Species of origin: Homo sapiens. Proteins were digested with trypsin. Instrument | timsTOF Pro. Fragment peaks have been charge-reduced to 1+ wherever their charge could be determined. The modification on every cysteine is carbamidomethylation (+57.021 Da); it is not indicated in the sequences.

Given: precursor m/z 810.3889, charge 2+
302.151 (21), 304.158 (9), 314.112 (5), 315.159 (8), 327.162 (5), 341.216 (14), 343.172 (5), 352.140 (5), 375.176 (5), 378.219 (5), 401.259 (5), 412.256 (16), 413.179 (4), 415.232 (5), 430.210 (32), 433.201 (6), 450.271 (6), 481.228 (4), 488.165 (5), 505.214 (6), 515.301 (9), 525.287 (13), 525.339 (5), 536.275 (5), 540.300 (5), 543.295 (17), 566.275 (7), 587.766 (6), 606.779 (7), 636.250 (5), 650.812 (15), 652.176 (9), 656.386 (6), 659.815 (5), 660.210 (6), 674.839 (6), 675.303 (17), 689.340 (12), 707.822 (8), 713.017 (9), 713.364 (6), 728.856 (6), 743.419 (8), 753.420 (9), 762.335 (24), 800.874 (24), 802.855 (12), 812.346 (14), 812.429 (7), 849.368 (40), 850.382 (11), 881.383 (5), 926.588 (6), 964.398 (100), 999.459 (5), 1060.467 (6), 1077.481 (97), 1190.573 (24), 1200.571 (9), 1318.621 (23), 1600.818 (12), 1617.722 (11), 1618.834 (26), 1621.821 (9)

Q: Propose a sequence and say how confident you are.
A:
- MAVQLLDSSNQEER (confidence 0.99)

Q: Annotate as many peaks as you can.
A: y2 304.158, y3 433.201, y5 675.303, y6 762.335, y7 849.368, y8 964.398, y9 1077.481, y10 1190.573, y11 1318.621, y11^2 659.815, b3 302.151, b4 430.210, b5 543.295, b6 656.386, y9-17 1060.467, y11-18^2 650.812, b4-17 413.179, b5-18 525.287, a5 515.301, internal VQL 341.216, internal AVQL 412.256

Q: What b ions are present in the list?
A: b3, b4, b5 and b6.

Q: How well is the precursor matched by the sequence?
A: Using the theoretical m/z of 810.3883, one obtains an error of +0.7 ppm.